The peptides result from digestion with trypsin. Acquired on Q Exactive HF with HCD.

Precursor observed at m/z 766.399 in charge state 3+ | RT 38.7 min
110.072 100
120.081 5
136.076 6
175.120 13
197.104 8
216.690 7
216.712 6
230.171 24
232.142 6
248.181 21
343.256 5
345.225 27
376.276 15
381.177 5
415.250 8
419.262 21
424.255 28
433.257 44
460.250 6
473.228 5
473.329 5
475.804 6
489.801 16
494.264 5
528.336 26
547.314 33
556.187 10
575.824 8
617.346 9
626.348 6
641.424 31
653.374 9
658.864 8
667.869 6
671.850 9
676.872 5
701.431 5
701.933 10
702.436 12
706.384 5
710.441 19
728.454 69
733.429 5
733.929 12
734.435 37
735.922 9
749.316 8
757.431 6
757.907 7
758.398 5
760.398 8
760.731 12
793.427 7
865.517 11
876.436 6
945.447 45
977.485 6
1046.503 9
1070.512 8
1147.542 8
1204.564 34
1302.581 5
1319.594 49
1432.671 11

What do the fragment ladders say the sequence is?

Neutral mass 2296.175 Da (precursor m/z 766.399, 3+).

y series from the C-terminal end, starting value H2O + H+ (19.018):
y1 175.120: +156.102 = R
y2 232.142: +57.022 = G
y3 345.225: +113.083 = L/I
y4 460.250: +115.025 = D
y6 749.316: +289.066 = maybe C(+57.02) + E; order not shown
y8 945.447: +196.131 = maybe P + V; order not shown
y9 1046.503: +101.056 = T
y10 1147.542: +101.039 = T
y11 1204.564: +57.022 = G
y12 1319.594: +115.030 = D
y13 1432.671: +113.077 = L/I
Gap from the last y ion to MH+: 864.51 = an open gap

b-ion series, N-terminus onward, starting at 1.007 (a proton):
b2 415.250: +414.243 = maybe A + N, or G + Q, after taking off the terminal +229.16; order not shown
b3 528.336: +113.086 = L/I
b4 641.424: +113.088 = L/I
b5 728.454: +87.030 = S
b6 865.517: +137.063 = H

Result: (414.243 Da)LLSHLDGTT(196.131 Da)(289.066 Da)DLGR, incomplete where a mass is shown. Read L as L or I.

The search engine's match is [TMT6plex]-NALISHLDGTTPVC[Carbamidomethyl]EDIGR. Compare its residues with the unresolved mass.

414.243 = [TMT6plex]-NA (calculated 414.243)
196.131 = PV (calculated 196.121)
289.066 = C[Carbamidomethyl]E (calculated 289.073)
Its calculated mass is 2296.168 Da, and the precursor gives 2296.175.

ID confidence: firm, 99%
Interpreted peaks: 175.12 = y1+; 232.14 = y2+; 345.23 = y3+; 460.25 = y4+; 749.32 = y6+; 945.45 = y8+; 473.23 = y8++; 1046.50 = y9+; 1147.54 = y10+; 1204.56 = y11+; 1319.59 = y12+; 1432.67 = y13+; 977.49 = y18++; 415.25 = b2+; 528.34 = b3+; 641.42 = b4+; 728.45 = b5+; 865.52 = b6+; 433.26 = b6++; 489.80 = b7++; 547.31 = b8++; 575.82 = b9++; 626.35 = b10++; 676.87 = b11++; 1302.58 = y12-NH3+; 876.44 = y16-H2O++; 710.44 = b5-H2O+; 424.26 = b6-H2O++; 617.35 = b10-H2O++; 667.87 = b11-H2O++; 760.40 = precursor-H2O+++; 760.73 = precursor-NH3+++; 110.07 = Imm-H; 230.17 = whole tag